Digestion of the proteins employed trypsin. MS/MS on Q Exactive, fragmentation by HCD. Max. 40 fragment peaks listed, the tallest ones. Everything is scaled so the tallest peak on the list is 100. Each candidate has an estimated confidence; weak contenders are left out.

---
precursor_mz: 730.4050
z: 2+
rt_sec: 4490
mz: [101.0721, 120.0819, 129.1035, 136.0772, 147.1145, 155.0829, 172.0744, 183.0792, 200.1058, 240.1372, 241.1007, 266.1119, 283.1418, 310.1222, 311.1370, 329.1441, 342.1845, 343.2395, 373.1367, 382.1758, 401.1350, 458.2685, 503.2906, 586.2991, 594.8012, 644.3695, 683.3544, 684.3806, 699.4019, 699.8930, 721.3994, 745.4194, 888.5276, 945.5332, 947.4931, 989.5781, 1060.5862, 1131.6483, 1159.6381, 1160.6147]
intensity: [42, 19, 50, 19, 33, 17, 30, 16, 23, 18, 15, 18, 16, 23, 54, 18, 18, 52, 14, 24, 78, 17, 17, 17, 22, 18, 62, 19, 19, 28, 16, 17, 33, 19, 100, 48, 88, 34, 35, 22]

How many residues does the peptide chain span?
Peptide length = 14 residues.

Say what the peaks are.
y1 +K = 147.1145, y3 +PV = 343.2395, y4 +D = 458.2685, y8 = 888.5276, y9 +T = 989.5781, y10 +A = 1060.5862, y11 +A = 1131.6483, b3 +EAQ = 329.1441, y1-H2O = 129.1035, b2-H2O = 183.0792, b3-H2O = 311.1370, b4-H2O = 382.1758, parent-H2O^2+ = 721.3994, Imm-Q = 101.0721, Imm-F = 120.0819

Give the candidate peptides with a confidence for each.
{"EAQAATGFLLDPVK": "high"}